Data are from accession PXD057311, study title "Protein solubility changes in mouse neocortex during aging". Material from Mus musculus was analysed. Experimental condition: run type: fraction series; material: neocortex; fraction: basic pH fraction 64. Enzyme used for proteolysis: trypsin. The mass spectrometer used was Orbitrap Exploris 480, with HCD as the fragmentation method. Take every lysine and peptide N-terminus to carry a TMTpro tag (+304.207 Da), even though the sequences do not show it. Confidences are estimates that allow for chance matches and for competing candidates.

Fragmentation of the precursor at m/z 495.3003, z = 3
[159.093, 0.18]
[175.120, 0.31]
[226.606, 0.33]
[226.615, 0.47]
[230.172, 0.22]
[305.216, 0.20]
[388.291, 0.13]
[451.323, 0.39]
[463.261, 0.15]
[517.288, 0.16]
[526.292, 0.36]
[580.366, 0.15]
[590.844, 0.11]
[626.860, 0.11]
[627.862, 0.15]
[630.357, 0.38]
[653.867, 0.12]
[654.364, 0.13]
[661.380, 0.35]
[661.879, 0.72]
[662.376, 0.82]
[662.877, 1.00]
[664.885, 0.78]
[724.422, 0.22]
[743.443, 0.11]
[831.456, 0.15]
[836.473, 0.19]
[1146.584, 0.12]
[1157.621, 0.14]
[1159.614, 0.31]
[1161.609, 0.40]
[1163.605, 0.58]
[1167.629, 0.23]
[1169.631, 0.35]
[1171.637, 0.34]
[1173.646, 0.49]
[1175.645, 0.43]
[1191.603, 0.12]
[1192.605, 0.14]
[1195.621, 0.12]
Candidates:
1. ERGLGSEK, more likely than not, 65%
2. ARLDGSEK, less likely, 25%
Different peptides fit this precursor.
What each peak is under the best match: y1 at 451.323 | y2 at 580.366 | y4 at 724.422 | b7++ at 517.288 | b3-NH3 at 630.357 | b4-NH3 at 743.443 | whole tag at 305.216